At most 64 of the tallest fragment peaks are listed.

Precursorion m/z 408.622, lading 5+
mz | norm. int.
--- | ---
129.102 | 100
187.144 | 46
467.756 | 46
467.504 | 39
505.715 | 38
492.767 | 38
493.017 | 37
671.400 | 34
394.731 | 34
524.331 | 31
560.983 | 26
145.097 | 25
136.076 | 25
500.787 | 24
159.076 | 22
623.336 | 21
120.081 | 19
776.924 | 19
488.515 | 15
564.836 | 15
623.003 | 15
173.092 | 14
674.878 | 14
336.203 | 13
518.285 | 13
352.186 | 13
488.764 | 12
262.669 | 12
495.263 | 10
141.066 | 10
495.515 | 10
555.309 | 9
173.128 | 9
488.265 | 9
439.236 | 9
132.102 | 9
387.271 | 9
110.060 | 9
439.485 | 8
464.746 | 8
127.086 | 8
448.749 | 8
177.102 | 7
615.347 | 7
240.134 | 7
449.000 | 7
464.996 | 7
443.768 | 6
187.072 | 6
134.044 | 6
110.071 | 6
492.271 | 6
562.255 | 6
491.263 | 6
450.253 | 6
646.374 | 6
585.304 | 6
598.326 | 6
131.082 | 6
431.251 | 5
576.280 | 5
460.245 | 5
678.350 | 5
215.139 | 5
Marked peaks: {"132.102": "y1", "387.271": "y3", "524.331": "y4", "262.669": "y4++", "671.400": "y5", "336.203": "y5++", "443.768": "y7++", "500.787": "y8++", "564.836": "y9++", "646.374": "y10++", "431.251": "y10+++", "674.878": "y11++", "450.253": "y11+++", "776.924": "y13++", "518.285": "y13+++", "560.983": "y14+++", "623.003": "y16+++", "173.092": "b2", "492.271": "y8-NH3++", "145.097": "a2", "110.071": "imm. H", "120.081": "imm. F", "136.076": "imm. Y", "623.336": "y16+++ M+1"}
Likeliest peptide: ATGEKGFGYKNSKFHRVI 0.99
Modified residues: none | Elemental formula: C93H143N27O25 | Protein match: Peptidyl-prolyl cis-trans isomerase B (PPIB, P23284) | Location: 80-97 | Residues whose order the peaks leave open: A1-T2, G3-E4, G6-F7, S12-K13, R16-V17

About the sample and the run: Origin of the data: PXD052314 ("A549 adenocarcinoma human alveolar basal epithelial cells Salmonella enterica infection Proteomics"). The study's record names Escherichia coli and Homo sapiens. Which protease was used? None; the peptides were measured undigested. Acquired on Orbitrap Exploris 480 with HCD.